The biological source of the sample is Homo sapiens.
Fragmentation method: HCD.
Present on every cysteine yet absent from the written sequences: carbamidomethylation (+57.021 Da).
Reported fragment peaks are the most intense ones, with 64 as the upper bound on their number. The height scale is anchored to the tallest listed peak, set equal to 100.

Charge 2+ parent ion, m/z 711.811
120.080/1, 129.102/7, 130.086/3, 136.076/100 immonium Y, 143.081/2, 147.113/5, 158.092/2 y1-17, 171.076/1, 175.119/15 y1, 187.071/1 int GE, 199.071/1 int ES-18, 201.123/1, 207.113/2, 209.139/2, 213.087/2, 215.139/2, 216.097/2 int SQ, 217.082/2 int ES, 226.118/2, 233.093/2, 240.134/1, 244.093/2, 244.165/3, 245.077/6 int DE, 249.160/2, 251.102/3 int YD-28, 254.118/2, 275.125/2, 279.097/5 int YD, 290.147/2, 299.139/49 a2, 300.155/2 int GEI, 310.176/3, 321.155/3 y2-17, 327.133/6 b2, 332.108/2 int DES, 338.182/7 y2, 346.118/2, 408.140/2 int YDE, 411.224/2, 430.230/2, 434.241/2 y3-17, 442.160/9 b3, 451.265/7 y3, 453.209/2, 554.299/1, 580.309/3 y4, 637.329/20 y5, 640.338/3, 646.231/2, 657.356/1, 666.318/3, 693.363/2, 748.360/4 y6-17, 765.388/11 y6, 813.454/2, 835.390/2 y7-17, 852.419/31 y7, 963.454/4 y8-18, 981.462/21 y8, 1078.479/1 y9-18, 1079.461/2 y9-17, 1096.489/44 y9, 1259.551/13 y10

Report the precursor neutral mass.
1421.607 Da, obtained as 2 × (m/z − 1.00728).

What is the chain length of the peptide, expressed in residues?
It contains 11 residues.

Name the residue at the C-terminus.
Arginine (R)

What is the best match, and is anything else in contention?
YYDESQGEIYR
Certainty: 0.99
Alternatives: nothing close

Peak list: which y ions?
y1, y2, y3, y4, y5, y6, y7, y8, y9 and y10.

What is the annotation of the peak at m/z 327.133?
The annotation at m/z 327.133 is b2, which stands for the first 2 residues (YY), charge 1+.